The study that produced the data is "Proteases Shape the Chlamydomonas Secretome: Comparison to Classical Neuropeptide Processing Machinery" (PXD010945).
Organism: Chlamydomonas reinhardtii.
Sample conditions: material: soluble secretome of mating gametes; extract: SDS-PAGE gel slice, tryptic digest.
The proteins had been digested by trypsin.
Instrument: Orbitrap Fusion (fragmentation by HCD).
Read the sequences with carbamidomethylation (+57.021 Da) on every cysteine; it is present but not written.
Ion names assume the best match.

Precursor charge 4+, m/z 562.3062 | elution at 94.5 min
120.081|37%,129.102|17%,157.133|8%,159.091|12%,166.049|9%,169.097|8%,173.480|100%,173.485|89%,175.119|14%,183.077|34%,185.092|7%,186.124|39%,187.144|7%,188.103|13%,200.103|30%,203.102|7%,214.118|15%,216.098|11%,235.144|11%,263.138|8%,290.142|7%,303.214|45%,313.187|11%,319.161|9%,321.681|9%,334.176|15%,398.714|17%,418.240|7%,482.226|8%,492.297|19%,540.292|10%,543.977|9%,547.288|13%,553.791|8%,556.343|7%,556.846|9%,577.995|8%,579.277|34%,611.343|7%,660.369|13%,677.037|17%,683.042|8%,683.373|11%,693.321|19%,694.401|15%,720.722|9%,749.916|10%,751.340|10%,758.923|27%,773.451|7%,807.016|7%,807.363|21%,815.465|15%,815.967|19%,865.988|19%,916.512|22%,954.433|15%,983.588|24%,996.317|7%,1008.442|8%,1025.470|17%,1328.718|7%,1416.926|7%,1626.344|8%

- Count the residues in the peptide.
  Length: 19 residues.

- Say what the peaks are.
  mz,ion
175.119,y1
303.214,y2
418.240,y3
660.369,y5
773.451,y6
983.588,y8
492.297,y8++
556.343,y9++
694.401,y11++
758.923,y12++
815.465,y13++
543.977,y13+++
865.988,y14++
916.512,y15++
611.343,y15+++
683.042,y17+++
200.103,b2
321.681,y5-H2O++
749.916,y12-H2O++
183.077,b2-NH3
120.081,imm. F
556.846,y9++ iso1
683.373,y17+++ iso1
815.967,y13++ iso1

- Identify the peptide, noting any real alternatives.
  AQNTTTLEFEKPLLELDKR
Est. probability: 0.99
Next best: nothing close
Looks chimeric with: NVVYAIAFNNPYGDK (3+, m/z 562.28): b2 214.118, b3 313.187, y3 319.161, y4 482.226, b5 547.288, y5 579.277, y6 693.321, y7 807.363, y8 954.433, y9 1025.470